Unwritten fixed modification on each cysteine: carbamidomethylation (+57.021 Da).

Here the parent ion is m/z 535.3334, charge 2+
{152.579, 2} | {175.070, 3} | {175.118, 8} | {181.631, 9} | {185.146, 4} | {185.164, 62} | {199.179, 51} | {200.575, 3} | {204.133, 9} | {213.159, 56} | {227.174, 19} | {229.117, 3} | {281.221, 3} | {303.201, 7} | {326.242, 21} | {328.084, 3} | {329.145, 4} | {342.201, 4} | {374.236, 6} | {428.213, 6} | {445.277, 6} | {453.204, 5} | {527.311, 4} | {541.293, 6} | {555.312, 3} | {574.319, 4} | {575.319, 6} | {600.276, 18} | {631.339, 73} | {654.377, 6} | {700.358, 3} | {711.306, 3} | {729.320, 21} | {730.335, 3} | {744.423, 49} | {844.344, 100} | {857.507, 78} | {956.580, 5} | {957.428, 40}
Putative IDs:
* LVLLGEAAVGK (high)
Mods: none
Monoisotopic mass: 1068.6543 Da
Precursor mass error: -1.9 ppm
Intensity explained: 63%
Backbone bonds with an ion: 9 of 10
Protein match: Vacuolar protein sorting-associated protein 21 (VPS21, P36017)
Position in protein: 10-20
Taxon: Saccharomyces cerevisiae
What each peak is: y(9) = 857.507 | y(7) = 631.339 | a(2) = 185.164 | b(2) = 213.159 | internal LL-CO = 199.179 | y(8) = 744.423 | b(3) = 326.242 | internal LL = 227.174 | y(2) = 204.133 | y(3) = 303.201 | y(5) = 445.277 | y(4) = 374.236 | y(10) = 956.580 | internal GEAA = 329.145 | y(6) = 574.319

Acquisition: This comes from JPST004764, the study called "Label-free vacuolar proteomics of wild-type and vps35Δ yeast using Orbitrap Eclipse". The sample was obtained from Saccharomyces cerevisiae. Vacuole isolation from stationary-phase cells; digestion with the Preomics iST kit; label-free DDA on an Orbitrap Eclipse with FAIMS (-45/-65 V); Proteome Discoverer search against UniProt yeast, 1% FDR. The enzyme used for digestion was trypsin. Fragmentation by HCD; spectra measured on Orbitrap Eclipse.